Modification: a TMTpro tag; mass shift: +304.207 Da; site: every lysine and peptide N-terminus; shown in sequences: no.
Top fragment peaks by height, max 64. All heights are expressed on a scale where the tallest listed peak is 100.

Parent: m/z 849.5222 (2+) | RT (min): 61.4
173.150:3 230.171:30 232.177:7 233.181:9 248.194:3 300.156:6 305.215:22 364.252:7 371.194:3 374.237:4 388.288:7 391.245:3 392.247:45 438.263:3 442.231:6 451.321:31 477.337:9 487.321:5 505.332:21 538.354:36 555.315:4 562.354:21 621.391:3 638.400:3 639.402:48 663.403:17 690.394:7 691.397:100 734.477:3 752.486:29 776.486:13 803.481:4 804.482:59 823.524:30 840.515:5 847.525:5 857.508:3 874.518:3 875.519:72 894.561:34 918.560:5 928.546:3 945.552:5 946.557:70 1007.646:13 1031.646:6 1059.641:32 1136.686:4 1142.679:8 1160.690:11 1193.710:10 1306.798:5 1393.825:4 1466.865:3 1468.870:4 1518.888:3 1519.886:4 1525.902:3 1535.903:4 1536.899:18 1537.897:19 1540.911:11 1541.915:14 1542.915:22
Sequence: SLGEIAALTSK, 99%
Modifications: only the fixed ones
Calculated mass: 1697.0220 Da
Error: +4.6 ppm
Bond coverage: 10 of 10
Organism: Mus musculus
Precursor neutral mass: 1697.030 Da
Stretches of unproven order: none
Peak identities:
173.150 3 ?
230.171 30 ?
232.177 7 ?
233.181 9 ?
248.194 3 ?
300.156 6 LGE internal
305.215 22 cleaved tag
364.252 7 a1+
371.194 3 GEIA internal
374.237 4 ?
388.288 7 ?
391.245 3 ?
392.247 45 b1+
438.263 3 ?
442.231 6 ?
451.321 31 y1+
477.337 9 a2+
487.321 5 b2-H2O+
505.332 21 b2+
538.354 36 y2+
555.315 4 ?
562.354 21 b3+
621.391 3 y3-H2O+
638.400 3 ?
639.402 48 y3+
663.403 17 a4+
690.394 7 ?
691.397 100 b4+
734.477 3 y4-H2O+
752.486 29 y4+
776.486 13 a5+
803.481 4 ?
804.482 59 b5+
823.524 30 y5+
840.515 5 prec-H2O++
847.525 5 a6+
857.508 3 b6-H2O+
874.518 3 ?
875.519 72 b6+
894.561 34 y6+
918.560 5 a7+
928.546 3 b7-H2O+
945.552 5 ?
946.557 70 b7+
1007.646 13 y7+
1031.646 6 a8+
1059.641 32 b8+
1136.686 4 y8+
1142.679 8 b9-H2O+
1160.690 11 b9+
1193.710 10 y9+
1306.798 5 y10+
1393.825 4 ?
1466.865 3 ?
1468.870 4 ?
1518.888 3 ?
1519.886 4 ?
1525.902 3 ?
1535.903 4 ?
1536.899 18 ?
1537.897 19 ?
1540.911 11 ?
1541.915 14 ?
1542.915 22 ?

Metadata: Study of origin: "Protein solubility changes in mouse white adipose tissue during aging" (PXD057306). The specimen is from Mus musculus. Sample conditions: run type: fraction series; material: white adipose tissue; fraction: basic pH reverse phase fraction 40. Proteins were digested with trypsin. Note that the data were acquired on Q Exactive HF with HCD fragmentation.